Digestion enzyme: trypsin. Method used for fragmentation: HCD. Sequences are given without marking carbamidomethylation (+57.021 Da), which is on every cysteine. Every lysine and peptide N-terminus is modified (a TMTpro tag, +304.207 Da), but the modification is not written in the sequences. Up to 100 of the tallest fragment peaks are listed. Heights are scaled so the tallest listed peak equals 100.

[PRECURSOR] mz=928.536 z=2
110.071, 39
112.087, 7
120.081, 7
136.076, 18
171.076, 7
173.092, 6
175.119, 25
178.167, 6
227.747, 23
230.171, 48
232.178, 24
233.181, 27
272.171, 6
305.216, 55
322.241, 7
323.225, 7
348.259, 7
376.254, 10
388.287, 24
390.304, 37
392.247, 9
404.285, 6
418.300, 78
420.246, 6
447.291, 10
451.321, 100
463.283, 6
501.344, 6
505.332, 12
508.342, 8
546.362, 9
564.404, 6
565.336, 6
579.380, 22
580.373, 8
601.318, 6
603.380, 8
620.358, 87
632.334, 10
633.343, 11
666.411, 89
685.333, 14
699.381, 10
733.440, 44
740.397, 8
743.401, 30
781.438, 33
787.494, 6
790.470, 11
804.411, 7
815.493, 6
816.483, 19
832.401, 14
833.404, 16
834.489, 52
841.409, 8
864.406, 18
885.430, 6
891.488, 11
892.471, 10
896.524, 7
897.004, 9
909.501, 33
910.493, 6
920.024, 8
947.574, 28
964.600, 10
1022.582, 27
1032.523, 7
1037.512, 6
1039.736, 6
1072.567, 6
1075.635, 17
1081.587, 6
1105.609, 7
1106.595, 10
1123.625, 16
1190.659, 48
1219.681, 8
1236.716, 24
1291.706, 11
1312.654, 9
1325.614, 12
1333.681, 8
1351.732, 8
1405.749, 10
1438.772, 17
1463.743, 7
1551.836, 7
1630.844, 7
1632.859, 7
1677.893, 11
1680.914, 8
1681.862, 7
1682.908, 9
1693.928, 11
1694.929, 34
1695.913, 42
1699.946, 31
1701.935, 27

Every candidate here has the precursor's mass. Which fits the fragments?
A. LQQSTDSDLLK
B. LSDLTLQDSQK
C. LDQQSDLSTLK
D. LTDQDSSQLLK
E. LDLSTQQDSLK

The peptide is LSDLTLQDSQK (B). Matched b and y ions per candidate: 6 for A, 19 for B, 5 for C, 5 for D and 9 for E.

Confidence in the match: firm, 99%
What each peak is: 305.216 [cleaved tag], 390.304 [a1], 418.300 [b1], 451.321 [y1], 505.332 [b2], 579.380 [y2], 620.358 [b3], 666.411 [y3], 733.440 [b4], 781.438 [y4], 816.483 [b5-H2O], 834.489 [b5], 891.488 [y5-H2O], 892.471 [y5-NH3], 909.501 [y5], 920.024 [prec-NH3(2+)], 947.574 [b6], 1022.582 [y6], 1075.635 [b7], 1105.609 [y7-H2O], 1106.595 [y7-NH3], 1123.625 [y7], 1190.659 [b8], 1219.681 [y8-NH3], 1236.716 [y8], 1351.732 [y9], 1405.749 [b10], 1438.772 [y10]